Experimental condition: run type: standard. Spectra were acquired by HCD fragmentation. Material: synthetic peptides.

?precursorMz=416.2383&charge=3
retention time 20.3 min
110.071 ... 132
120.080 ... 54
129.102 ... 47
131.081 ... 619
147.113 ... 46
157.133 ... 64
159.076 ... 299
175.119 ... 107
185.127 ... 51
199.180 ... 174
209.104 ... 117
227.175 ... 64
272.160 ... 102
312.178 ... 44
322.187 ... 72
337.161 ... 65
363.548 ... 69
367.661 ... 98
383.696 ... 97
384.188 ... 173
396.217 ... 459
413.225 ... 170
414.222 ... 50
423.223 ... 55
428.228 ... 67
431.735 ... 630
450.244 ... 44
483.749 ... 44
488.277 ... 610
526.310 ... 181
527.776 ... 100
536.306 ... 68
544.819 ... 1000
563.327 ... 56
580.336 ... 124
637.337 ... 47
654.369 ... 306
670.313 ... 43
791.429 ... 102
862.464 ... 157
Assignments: 110.071 -> immonium H, 131.081 -> a2, 157.133 -> internal AL-CO, 159.076 -> b2, 175.119 -> y1, 185.127 -> internal AL, 199.180 -> internal LI-CO, 209.104 -> internal AH, 227.175 -> internal LI, 272.160 -> b3, 312.178 -> y2, 322.187 -> internal IAH, 337.161 -> internal AHQ, 363.548 -> y9+++, 396.217 -> y6++, 413.225 -> y3, 423.223 -> y7-NH3++, 431.735 -> y7++, 450.244 -> internal IAHQ, 488.277 -> y8++, 526.310 -> y4, 536.306 -> y9-NH3++, 544.819 -> y9++, 580.336 -> y10++, 637.337 -> y5-NH3, 654.369 -> y5, 791.429 -> y6, 862.464 -> y7
Peptide: SALIAHQITHR (high)
PTMs: none | Formula: C54H91N19O15 | Precursor error: -0.9 ppm | Intensity explained: 87%